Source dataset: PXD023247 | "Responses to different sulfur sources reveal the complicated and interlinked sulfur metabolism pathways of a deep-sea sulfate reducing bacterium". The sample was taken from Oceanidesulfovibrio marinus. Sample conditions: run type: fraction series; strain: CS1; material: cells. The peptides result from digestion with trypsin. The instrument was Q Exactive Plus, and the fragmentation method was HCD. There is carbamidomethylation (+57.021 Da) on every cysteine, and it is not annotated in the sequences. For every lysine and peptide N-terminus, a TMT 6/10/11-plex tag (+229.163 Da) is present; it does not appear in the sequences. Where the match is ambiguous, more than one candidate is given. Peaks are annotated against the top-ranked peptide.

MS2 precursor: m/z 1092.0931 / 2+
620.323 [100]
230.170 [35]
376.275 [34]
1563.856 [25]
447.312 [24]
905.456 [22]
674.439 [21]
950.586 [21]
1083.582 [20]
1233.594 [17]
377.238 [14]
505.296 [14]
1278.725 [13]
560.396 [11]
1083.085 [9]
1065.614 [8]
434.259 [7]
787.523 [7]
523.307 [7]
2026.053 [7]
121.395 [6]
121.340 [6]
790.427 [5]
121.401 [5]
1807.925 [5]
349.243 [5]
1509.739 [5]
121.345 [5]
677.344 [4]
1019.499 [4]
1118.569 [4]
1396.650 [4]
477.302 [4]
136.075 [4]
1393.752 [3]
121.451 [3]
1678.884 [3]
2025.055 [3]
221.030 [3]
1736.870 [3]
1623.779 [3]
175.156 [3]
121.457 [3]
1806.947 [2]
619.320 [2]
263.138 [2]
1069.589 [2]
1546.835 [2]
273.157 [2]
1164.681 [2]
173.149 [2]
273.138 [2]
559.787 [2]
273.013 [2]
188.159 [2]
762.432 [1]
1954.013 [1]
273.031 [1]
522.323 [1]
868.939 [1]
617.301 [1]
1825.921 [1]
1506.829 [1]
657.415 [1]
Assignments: [(136.08, "immonium Y"), (230.17, "cleaved tag"), (349.24, "a1"), (376.28, "y1"), (377.24, "b1"), (434.26, "b2"), (447.31, "y2"), (477.30, "a3"), (505.30, "b3"), (560.40, "y3"), (620.32, "b4"), (657.42, "y4-NH3"), (674.44, "y4"), (677.34, "b5"), (762.43, "a6"), (787.52, "y5"), (790.43, "b6"), (905.46, "b7"), (950.59, "y6"), (1019.50, "b8"), (1065.61, "y7"), (1083.09, "precursor-H2O^2"), (1083.58, "precursor-NH3^2"), (1118.57, "b9"), (1164.68, "y8"), (1233.59, "b10"), (1278.73, "y9"), (1393.75, "y10"), (1396.65, "b11"), (1506.83, "y11"), (1509.74, "b12"), (1546.84, "y12-NH3"), (1563.86, "y12"), (1623.78, "b13"), (1678.88, "y13"), (1736.87, "b14"), (1806.95, "y15")]
Sequence: FGADGLDNVDYINLAK [secure]
Theoretical neutral mass: 2182.1676 Da; Mass error: +1.9 ppm; Bonds covered: 15 of 15; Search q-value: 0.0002; Observed mass: 2182.172 Da; Residues whose order the peaks leave open: none